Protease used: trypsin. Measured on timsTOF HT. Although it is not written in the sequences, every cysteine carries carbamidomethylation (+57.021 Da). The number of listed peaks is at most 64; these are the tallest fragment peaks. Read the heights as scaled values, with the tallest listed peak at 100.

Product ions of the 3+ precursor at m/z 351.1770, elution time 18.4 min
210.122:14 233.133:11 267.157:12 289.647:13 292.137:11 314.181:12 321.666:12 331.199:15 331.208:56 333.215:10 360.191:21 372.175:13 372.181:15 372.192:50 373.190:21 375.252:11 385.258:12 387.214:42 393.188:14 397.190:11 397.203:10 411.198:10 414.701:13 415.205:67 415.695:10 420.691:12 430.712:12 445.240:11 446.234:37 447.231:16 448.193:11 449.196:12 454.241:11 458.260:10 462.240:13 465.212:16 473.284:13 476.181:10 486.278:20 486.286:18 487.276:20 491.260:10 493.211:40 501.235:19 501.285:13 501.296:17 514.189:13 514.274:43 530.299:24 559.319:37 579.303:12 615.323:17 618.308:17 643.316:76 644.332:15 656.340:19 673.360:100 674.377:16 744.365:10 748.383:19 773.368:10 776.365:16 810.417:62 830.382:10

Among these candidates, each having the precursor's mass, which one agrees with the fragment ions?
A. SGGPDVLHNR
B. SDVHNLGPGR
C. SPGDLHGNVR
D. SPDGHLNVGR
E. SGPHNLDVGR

SGPHNLDVGR (E).

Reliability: 99%
Interpreted peaks:
292.14  int. GPH
314.18  y_3-17
331.21  y_3
397.20  y_7-17^2
445.24  y_8-18^2
446.23  y_4
454.24  y_8^2
476.18  b_5-17
493.21  b_5
559.32  y_5
656.34  y_6-17
673.36  y_6
810.42  y_7